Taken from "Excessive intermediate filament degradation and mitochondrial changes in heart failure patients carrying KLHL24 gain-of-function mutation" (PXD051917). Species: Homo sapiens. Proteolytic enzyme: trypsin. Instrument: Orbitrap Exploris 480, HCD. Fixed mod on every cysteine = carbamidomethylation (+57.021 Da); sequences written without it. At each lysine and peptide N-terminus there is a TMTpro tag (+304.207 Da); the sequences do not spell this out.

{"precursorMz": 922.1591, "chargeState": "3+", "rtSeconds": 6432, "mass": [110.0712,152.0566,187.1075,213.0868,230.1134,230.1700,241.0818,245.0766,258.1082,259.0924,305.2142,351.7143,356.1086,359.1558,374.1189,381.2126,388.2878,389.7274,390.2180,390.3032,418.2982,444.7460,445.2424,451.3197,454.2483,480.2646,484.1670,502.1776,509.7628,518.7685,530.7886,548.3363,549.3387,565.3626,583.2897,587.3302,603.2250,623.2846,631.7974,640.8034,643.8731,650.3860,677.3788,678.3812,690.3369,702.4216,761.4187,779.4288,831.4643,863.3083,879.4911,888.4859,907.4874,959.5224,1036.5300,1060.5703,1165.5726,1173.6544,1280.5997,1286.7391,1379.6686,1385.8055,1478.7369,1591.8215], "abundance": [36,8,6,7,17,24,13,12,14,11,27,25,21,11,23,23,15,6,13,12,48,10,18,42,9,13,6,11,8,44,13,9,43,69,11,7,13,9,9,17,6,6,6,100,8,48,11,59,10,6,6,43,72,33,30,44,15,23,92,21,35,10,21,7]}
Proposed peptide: LMETQEEDVVLLTAGEHNK (very high, 99%)
Chemical formula: C107[13C]14H200N26[15N]4O40S
Monoisotopic mass: 2763.4610 Da
Precursor mass error: -2.0 ppm
Matched intensity: 82%
Bonds covered: 18 of 18
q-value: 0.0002
Marked peaks:
- Imm-H, 110.07
- int. TQ, 230.11
- int. EE-H2O, 241.08
- int. ED, 245.08
- int. QE, 258.11
- int. EE, 259.09
- whole tag, 305.21
- y3^2, 351.71
- int. EED-H2O, 356.11
- int. ETQ, 359.16
- int. EED, 374.12
- a1, 390.30
- b1, 418.30
- y5^2, 444.75
- y1, 451.32
- y6^2, 480.26
- int. QEED, 502.18
- y7^2, 530.79
- y2-NH3, 548.34
- b2, 549.34
- y2, 565.36
- y8^2, 587.33
- y9^2, 643.87
- a3, 650.39
- b3, 678.38
- y3, 702.42
- b4-H2O, 761.42
- b4, 779.43
- y4, 831.46
- a5, 879.49
- y5, 888.49
- b5, 907.49
- y6, 959.52
- b6, 1036.53
- y7, 1060.57
- b7, 1165.57
- y8, 1173.65
- b8, 1280.60
- y9, 1286.74
- b9, 1379.67
- y10, 1385.81
- b10, 1478.74
- b11, 1591.82